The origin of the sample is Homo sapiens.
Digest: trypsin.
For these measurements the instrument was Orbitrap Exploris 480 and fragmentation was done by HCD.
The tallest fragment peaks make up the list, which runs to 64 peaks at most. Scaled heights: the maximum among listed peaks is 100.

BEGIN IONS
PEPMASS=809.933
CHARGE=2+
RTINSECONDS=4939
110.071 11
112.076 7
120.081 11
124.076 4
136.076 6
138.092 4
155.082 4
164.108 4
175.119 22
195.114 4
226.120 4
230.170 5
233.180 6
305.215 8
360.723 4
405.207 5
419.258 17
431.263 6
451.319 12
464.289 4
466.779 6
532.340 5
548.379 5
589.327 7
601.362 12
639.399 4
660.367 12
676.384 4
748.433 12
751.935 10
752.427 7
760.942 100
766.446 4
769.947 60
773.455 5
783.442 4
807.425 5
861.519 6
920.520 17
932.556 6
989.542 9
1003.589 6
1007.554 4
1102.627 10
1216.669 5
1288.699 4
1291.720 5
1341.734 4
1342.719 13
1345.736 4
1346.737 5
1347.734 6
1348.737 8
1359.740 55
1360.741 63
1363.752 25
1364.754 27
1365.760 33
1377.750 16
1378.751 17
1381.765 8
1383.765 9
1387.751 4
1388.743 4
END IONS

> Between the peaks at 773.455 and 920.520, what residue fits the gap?
Difference 147.065, in line with phenylalanine (F) (residue mass 147.068).

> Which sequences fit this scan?
(tmtpro)-NLS(ph)FIAALTER
Posterior probability: 99%

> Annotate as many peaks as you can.
175.119 → y1
405.207 → y3
589.327 → y5
660.367 → y6
773.455 → y7
920.520 → y8
419.258 → b1
532.340 → b2
989.542 → y9-H3PO4
1102.627 → y10-H3PO4
601.362 → b3-H3PO4
748.433 → b4-H3PO4
861.519 → b5-H3PO4
932.556 → b6-H3PO4
1003.589 → b7-H3PO4
760.942 → p-H3PO4++
120.081 → imm. F
305.215 → tag ion

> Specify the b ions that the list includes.
b1 and b2.

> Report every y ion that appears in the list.
y1, y3, y5, y6, y7 and y8.